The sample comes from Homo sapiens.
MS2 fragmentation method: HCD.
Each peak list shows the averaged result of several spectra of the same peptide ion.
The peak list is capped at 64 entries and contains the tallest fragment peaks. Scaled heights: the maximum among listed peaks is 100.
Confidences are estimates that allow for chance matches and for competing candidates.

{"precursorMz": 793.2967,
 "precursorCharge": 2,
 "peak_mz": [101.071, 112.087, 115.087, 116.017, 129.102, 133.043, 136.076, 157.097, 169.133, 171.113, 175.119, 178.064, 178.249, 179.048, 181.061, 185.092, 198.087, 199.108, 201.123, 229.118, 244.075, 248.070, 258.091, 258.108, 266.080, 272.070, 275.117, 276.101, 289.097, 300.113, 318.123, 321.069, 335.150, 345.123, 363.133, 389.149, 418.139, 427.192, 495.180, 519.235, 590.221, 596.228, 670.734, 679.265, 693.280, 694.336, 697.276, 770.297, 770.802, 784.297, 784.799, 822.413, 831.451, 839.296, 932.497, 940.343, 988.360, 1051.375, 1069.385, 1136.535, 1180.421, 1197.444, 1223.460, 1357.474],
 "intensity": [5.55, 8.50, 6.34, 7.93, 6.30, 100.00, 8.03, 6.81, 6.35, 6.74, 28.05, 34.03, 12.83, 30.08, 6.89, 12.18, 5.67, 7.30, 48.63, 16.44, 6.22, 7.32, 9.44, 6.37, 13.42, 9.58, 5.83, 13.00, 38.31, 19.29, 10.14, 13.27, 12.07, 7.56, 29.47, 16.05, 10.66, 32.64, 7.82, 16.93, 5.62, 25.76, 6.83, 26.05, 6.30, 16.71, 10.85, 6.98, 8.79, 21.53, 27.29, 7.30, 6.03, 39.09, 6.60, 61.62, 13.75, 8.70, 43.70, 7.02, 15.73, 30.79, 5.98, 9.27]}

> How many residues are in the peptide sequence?
Its length is 12 residues.

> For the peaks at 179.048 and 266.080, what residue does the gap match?
The match is serine (S): gap 87.032, residue mass 87.032.

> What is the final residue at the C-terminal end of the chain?
Cysteine, C.

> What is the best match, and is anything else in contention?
{"DLC[Carbamidomethyl]QETC[Carbamidomethyl]C[Carbamidomethyl]RPSC[Carbamidomethyl]": "99%"}

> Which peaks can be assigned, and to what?
  101.07 imm. Q
  112.09 imm. R-17
  133.04 imm. C(cam)
  157.10 internal-PS-28
  179.05 y1
  185.09 internal-PS
  201.12 a2
  229.12 b2
  248.07 y2-18
  258.11 internal-QE
  266.08 y2
  289.10 internal-C[Carbamidomethyl]Q
  321.07 internal-C[Carbamidomethyl]C[Carbamidomethyl]
  345.12 y3-18
  363.13 y3
  389.15 b3
  418.14 internal-C[Carbamidomethyl]QE
  519.24 y4
  590.22 y9-18(2+)
  670.73 y10-17(2+)
  679.27 y5
  784.30 precursor-18(2+)
  784.80 precursor-18(2+) iso1
  839.30 y6
  940.34 y7
  1051.38 y8-18
  1069.39 y8
  1180.42 y9-17
  1197.44 y9
  1223.46 b9
  1357.47 y10